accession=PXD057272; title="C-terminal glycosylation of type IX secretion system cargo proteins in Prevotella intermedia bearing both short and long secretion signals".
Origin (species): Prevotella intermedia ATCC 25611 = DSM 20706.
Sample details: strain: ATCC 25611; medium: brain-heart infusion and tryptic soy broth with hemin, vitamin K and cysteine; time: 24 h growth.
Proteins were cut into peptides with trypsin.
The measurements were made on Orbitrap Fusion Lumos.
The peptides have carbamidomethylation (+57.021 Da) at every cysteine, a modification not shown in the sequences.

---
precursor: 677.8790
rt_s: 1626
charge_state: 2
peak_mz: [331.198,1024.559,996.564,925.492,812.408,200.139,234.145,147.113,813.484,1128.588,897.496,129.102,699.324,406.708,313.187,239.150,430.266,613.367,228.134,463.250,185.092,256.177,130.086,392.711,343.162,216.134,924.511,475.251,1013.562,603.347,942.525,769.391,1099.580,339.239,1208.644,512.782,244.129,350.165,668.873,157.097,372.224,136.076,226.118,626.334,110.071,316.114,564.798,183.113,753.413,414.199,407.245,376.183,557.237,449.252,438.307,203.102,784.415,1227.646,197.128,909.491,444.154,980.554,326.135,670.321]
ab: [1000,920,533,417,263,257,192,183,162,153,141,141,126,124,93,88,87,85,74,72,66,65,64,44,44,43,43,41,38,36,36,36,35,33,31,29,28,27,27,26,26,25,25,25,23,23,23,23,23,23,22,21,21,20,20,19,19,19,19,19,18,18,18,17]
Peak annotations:
| m/z | ion |
|---|---|
| 147.11 | y1 |
| 234.15 | y2 |
| 331.20 | y3 |
| 430.27 | y4 |
| 1099.58 | y10 |
| 256.18 | b2 |
| 699.32 | b6 |
| 350.17 | b6++ |
| 812.41 | b7 |
| 406.71 | b7++ |
| 925.49 | b8 |
| 463.25 | b8++ |
| 1024.56 | b9 |
| 512.78 | b9++ |
| 1208.64 | b11 |
| 129.10 | y1-H2O |
| 130.09 | y1-NH3 |
| 216.13 | y2-H2O |
| 313.19 | y3-H2O |
| 239.15 | b2-NH3 |
| 784.42 | a7 |
| 897.50 | a8 |
| 996.56 | a9 |
| 668.87 | p-H2O++ |
| 157.10 | int. PS-CO |
| 185.09 | int. PS |
| 197.13 | int. VP |
| 444.15 | int. PGCE |
| 557.24 | int. PGCEI |
| 670.32 | int. PGCEII |
Possible identities:
1. VRPGCEIIVPSK, secure
Modified residues: only the fixed ones; Chemical formula: C59H103N17O17S; Error: -0.3 ppm; Explained intensity: 76%; Precursor neutral mass: 1353.743 Da; Order taken from the database: V1-R2, P3-E6
Looks chimeric with: NIDAEPIKVNDK (2+, m/z 678.36): b2 228.13, b3 343.16, y3 376.18, b4 414.20, y4 475.25, y5 603.35, y7 813.48, y8 942.53, y9 1013.56, y10 1128.59